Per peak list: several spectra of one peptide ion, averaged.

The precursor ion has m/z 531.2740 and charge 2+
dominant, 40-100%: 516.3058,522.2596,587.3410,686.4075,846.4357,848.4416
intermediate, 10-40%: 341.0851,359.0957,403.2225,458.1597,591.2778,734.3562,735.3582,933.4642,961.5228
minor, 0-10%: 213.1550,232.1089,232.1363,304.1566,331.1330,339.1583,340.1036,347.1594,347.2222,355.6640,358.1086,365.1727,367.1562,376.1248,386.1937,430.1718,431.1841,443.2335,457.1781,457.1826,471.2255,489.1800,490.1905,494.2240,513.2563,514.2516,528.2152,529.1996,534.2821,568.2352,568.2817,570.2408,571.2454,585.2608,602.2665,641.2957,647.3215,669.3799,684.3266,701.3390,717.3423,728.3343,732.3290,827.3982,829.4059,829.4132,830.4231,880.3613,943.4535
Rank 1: QSC(+57.02)VALVER
Reliability: 99%
Mods: carbamidomethylation on C3 | Formula: C43H76N14O15S | Calculated mass: 1060.5335 Da | Bond coverage: 7 of 8
Peak labels: 213.1550 (int LV), 304.1566 (y2), 331.1330 (int C(+57.02)VA), 358.1086 (b3-H2O), 359.0957 (b3-NH3), 376.1248 (b3), 386.1937 (y3-NH3), 403.2225 (y3), 457.1826 (b4-H2O), 458.1597 (b4-NH3), 516.3058 (y4), 522.2596 (precursor-H2O^2), 528.2152 (b5-H2O), 529.1996 (b5-NH3), 587.3410 (y5), 641.2957 (b6-H2O), 669.3799 (y6-NH3), 686.4075 (y6), 829.4132 (y7-NH3), 846.4357 (y7), 933.4642 (y8)

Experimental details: Sample species: Zea mays. Ions fragmented via CID.